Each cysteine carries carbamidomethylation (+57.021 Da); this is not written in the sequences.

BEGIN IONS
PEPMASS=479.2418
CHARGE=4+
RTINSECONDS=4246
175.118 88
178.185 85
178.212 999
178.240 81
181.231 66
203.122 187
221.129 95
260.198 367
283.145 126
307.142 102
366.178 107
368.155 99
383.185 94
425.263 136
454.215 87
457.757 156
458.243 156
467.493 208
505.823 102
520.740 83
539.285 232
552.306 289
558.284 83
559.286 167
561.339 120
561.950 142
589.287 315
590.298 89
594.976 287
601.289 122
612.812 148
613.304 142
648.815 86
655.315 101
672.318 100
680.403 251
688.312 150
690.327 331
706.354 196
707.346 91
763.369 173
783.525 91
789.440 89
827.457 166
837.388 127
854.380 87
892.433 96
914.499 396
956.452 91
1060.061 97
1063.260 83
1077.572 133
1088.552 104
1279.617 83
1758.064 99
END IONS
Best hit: MVRSDTFYSFKYEIK
Estimated confidence: 99%
Explained intensity: 43%
Backbone bonds with an ion: 11 of 14
Observed mass: 1912.938 Da
What each peak is:
203.122	a2
260.198	y2
457.757	y7^2
539.285	y8^2
552.306	y4
561.950	y13^3
589.287	b5
594.976	y14^3
612.812	y9^2
672.318	b6-18
680.403	y5
690.327	b6
763.369	b12^2
827.457	y6
837.388	b7
914.499	y7
1077.572	y8

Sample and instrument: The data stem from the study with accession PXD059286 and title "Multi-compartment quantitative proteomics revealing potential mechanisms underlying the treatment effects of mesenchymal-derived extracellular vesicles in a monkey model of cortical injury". Organism: Macaca mulatta. Experimental condition: material: depleted plasma; health: cortical injury of primary motor cortex; time: 14 days after injury (before second infusion). The protein sample was treated with trypsin for digestion. Instrument: Orbitrap Fusion Lumos; fragmentation: HCD.